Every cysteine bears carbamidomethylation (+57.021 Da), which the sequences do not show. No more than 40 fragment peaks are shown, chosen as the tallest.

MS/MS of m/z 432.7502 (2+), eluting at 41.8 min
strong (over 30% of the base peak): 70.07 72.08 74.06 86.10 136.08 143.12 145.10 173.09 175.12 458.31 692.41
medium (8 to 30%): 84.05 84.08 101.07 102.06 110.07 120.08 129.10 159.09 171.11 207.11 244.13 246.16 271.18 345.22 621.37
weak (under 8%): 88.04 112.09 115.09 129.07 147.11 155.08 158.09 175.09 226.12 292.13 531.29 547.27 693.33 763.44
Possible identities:
  TAAYGLLR	near certain, 99%
Modifications: none
Calculated mass: 863.4865 Da
Share of listed intensity explained: 67%
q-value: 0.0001
Neutral mass: 863.486 Da
Order not shown by the fragments: G5-L7
Fragment matches:
* 175.12 = y1 +R
* 458.31 = y4 +GLL
* 621.37 = y5 +Y
* 692.41 = y6 +A
* 763.44 = y7 +A
* 173.09 = b2 +TA
* 244.13 = b3 +A
* 158.09 = y1-NH3
* 271.18 = y2-NH3
* 155.08 = b2-H2O
* 226.12 = b3-H2O
* 74.06 = a1
* 145.10 = a2
* 143.12 = int GL-CO
* 171.11 = int GL
* 292.13 = int AYG
* 86.10 = immonium L/I
* 112.09 = immonium R-NH3
* 136.08 = immonium Y

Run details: Cleavage enzyme: trypsin. Run on Q Exactive, fragmented with HCD.